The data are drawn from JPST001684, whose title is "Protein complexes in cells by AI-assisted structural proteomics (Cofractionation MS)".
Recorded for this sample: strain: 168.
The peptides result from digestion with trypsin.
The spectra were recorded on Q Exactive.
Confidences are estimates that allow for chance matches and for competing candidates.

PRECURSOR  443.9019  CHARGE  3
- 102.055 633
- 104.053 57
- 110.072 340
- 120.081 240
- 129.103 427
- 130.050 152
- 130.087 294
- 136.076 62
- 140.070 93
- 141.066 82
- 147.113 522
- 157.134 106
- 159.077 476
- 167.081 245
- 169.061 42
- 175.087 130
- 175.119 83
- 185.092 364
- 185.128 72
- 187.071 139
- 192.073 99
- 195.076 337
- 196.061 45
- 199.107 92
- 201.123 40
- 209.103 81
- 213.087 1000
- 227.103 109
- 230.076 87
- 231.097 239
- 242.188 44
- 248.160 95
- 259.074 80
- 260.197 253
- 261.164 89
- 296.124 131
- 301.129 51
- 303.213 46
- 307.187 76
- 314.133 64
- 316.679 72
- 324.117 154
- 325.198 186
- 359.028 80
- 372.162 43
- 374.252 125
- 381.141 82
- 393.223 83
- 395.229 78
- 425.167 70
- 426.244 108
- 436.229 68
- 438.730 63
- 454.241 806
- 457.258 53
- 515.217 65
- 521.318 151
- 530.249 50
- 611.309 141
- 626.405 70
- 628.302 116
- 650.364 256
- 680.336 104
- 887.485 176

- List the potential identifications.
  {"RPAEPEEFARK": 0.99}

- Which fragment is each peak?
  102.055 imm(E)
120.081 imm(F)
129.103 y1-H2O
130.087 y1-NH3
147.113 y1
261.164 y4++
303.213 y2
307.187 b3-H2O
316.679 y5-H2O++
325.198 b3
374.252 y3
426.244 a4
436.229 b4-H2O
438.730 y7++
454.241 b4
521.318 y4
650.364 y5
680.336 b6

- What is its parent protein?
  Formamidopyrimidine-DNA glycosylase (mutM, O34403), residues 36 to 46.

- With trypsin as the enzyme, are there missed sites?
  1 in total, after R10.

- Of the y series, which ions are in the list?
  y1, y2, y3, y4, y5 and y7.

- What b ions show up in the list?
  b3, b4 and b6.